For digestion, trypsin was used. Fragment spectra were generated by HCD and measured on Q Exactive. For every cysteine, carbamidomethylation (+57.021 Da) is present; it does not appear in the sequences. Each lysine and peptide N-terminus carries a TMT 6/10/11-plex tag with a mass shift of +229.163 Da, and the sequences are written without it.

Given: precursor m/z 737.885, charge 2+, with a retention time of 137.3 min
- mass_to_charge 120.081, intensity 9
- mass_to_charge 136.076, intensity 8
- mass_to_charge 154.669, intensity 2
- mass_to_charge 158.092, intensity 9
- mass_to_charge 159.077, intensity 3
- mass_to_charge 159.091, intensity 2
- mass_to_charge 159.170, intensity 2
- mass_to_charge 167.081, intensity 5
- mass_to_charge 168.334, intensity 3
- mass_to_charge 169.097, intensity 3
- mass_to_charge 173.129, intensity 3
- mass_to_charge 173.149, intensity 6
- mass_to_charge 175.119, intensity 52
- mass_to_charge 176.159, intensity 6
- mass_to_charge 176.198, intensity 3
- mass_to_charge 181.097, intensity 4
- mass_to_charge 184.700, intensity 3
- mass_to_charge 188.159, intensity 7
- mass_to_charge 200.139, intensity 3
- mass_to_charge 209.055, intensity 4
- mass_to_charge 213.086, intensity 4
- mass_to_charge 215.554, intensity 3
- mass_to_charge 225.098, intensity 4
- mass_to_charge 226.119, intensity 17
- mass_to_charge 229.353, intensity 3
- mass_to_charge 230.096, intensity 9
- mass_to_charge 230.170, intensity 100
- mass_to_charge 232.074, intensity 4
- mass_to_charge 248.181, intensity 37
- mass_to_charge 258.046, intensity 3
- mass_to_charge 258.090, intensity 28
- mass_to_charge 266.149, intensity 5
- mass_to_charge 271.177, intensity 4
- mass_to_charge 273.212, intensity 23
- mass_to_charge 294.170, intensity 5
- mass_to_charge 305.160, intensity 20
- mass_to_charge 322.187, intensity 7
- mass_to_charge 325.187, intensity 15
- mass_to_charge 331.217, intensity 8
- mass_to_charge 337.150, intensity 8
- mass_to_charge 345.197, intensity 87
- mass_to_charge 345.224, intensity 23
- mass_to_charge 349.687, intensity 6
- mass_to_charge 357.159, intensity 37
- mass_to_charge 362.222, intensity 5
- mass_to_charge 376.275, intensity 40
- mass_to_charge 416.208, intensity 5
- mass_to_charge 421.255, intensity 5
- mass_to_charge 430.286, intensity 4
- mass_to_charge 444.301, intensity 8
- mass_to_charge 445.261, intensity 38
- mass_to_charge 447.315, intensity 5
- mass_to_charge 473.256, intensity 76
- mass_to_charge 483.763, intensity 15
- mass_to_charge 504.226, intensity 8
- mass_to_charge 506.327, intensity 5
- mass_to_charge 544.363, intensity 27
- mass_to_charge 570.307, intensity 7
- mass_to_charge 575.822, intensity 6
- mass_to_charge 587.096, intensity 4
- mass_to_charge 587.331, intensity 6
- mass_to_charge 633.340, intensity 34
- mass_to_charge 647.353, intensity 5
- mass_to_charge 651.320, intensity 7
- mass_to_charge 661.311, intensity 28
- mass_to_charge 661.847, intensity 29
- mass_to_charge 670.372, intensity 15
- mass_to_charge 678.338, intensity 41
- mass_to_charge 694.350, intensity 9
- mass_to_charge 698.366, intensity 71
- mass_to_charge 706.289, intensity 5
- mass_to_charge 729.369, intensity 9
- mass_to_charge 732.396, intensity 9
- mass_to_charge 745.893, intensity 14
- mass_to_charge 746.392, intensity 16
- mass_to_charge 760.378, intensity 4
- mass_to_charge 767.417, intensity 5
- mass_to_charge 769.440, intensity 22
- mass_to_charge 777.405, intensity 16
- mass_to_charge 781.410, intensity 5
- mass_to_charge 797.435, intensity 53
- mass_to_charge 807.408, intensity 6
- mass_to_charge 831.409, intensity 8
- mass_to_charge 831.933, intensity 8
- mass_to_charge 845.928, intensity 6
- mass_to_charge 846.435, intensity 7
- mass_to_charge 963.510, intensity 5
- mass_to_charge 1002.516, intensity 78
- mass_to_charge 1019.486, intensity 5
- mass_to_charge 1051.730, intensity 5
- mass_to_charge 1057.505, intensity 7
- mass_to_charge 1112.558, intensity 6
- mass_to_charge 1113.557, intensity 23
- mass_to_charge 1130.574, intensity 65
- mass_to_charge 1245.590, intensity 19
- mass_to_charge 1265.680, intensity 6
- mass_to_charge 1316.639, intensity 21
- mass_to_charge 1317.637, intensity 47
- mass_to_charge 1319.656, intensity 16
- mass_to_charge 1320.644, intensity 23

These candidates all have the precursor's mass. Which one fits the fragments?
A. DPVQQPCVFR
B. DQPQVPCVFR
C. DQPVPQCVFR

Option B. Matching b and y ions: 7 for A, 12 for B and 8 for C.

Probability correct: 99%
Explained peaks:
230.170 intact tag
345.197 b1
1002.516 y8
473.256 b2
698.366 b4
1130.574 y9
797.435 b5
175.119 y1
678.338 y5
445.261 a2
357.159 int(VPC)
258.090 int(PC)
661.311 y5-NH3
1113.557 y9-NH3
769.440 a5
305.160 y2-NH3
226.119 int(QP)
777.405 y6
670.372 a4
325.187 int(PQV)
120.081 imm(F)
230.096 int(PC-CO)
158.092 y1-NH3
729.369 precursor-NH3^2
504.226 int(PCVF)
322.187 y2
570.307 b3
421.255 y3
760.378 y6-NH3